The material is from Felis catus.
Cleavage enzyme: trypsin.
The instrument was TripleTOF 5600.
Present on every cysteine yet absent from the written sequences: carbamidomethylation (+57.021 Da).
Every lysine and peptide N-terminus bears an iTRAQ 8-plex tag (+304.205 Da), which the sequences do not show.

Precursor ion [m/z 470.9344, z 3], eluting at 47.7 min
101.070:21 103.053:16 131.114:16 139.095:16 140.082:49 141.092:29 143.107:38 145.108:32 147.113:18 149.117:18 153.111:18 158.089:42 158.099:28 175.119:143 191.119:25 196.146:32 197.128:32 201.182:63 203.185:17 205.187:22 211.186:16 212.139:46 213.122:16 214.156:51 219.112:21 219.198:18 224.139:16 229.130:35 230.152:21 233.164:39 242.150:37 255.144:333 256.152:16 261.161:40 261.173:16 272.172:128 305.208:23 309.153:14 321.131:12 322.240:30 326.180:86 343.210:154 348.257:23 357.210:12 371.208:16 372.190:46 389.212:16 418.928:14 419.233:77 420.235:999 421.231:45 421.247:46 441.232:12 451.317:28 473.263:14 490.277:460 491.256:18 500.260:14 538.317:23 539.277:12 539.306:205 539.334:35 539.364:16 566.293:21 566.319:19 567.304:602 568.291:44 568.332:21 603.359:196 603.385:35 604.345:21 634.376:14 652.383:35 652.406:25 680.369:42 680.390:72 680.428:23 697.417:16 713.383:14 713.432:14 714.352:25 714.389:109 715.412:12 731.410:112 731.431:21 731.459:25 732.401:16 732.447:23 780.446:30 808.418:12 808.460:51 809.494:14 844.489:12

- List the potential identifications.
  DFLQLFAPR
Conf.: very high, 99%

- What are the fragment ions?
  b1 at 420.235 | b2 at 567.304 | y4 at 490.277 | y2-NH3 at 255.144 | a2 at 539.306 | y5 at 603.359 | y3 at 343.210 | y1 at 175.119 | y2 at 272.172 | y6 at 731.410 | y6-NH3 at 714.389 | y3-NH3 at 326.180 | b3 at 680.390 | internal-LQ-CO at 214.156 | b4 at 808.460 | y1-NH3 at 158.089 | internal-FL at 261.161 | internal-FL-CO at 233.164 | internal-LQ at 242.150 | internal-FA-CO at 191.119 | a3 at 652.406 | imm(Q) at 101.070 | internal-FA at 219.112 | y7 at 844.489

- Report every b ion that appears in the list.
  b1, b2, b3 and b4.

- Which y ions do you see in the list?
  y1, y2, y3, y4, y5, y6 and y7.

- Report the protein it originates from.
  Solute carrier family 5 member 2 (SLC5A2, A0ABI7Y3G9), residues 340 to 348.